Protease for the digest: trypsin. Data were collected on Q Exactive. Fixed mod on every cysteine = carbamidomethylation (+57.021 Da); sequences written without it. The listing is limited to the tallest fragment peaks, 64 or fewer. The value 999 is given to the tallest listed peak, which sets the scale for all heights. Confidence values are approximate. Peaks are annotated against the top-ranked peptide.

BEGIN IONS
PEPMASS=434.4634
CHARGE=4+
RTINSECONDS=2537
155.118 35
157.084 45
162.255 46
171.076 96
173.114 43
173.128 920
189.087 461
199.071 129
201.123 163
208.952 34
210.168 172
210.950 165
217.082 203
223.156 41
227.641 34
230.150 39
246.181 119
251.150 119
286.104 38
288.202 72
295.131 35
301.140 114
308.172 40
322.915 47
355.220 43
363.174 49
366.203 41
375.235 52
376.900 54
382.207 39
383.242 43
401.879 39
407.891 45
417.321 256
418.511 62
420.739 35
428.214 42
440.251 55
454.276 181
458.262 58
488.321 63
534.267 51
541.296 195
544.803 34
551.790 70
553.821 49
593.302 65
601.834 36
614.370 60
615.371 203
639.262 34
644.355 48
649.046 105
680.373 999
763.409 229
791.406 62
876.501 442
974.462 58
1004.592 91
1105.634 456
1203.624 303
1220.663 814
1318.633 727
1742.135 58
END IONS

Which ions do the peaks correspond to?
246.181 y2 +VK, 383.242 y3 +H, 454.276 y4 +A, 227.641 y4++, 680.373 y6 +PE, 974.462 y8 +LT[Phospho], 551.790 y9++ +K, 1203.624 y10 +T, 401.879 y10+++, 1318.633 y11 +D, 217.082 b2 +DT, 763.409 y7-H3PO4, 382.207 y7-H3PO4++, 876.501 y8-H3PO4, 1004.592 y9-H3PO4, 1105.634 y10-H3PO4, 593.302 y10-H2O++, 1220.663 y11-H3PO4, 199.071 b2-H2O, 286.104 b3-H2O, 189.087 a2, 173.128 internal-SL-CO, 201.123 internal-SL, 230.150 internal-TK, 308.172 internal-AHV, 458.262 internal-LDTK, 534.267 internal-PEAHV

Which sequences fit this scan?
DTSLDTKLT[Phospho]PEAHVK - very high, 99%

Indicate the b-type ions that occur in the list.
b2.